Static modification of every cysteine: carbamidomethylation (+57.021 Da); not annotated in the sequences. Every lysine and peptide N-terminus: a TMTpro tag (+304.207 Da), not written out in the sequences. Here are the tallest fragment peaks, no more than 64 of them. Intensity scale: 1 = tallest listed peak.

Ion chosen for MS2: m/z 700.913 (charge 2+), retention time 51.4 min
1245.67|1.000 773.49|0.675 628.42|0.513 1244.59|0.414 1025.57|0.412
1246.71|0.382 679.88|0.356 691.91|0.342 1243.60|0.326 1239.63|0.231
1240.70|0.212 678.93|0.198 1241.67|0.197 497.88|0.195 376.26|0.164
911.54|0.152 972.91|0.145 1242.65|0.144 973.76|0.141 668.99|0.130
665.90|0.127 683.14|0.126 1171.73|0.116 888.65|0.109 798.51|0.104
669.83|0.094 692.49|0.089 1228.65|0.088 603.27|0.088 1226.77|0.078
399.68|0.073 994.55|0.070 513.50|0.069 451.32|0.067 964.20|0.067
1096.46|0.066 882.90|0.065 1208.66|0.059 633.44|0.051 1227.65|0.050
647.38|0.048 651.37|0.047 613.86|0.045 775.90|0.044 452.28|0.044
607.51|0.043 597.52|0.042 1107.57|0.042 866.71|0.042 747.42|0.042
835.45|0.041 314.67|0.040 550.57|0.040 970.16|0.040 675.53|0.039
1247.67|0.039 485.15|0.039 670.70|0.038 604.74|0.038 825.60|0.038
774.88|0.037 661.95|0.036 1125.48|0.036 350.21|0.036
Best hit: AHDAVLTLTR
Posterior probability: 99%
Not ruled out: -
Calculated monoisotopic mass: 1399.8108 Da; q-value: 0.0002; Source protein: Retinal guanylyl cyclase 1 (Gucy2e, P52785); Species: Mus musculus; Measured neutral mass: 1399.811 Da
Labelled peaks: y7 = 773.49; b3 = 628.42; y9 = 1025.57; parent-H2O^2 = 691.91; b1 = 376.26; b6 = 911.54; y8 = 888.65; b5 = 798.51; y5 = 603.27; b9 = 1226.77; b7-H2O = 994.55; b9-H2O = 1208.66; b9 M+1 = 1227.65; b8-H2O = 1107.57

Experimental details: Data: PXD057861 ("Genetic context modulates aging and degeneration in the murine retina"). Sampled organism(s): Mus musculus. The digesting enzyme was trypsin. MS instrument: Orbitrap Eclipse | fragmentation: CID. Expect fragment mass errors of up to 0.5 m/z.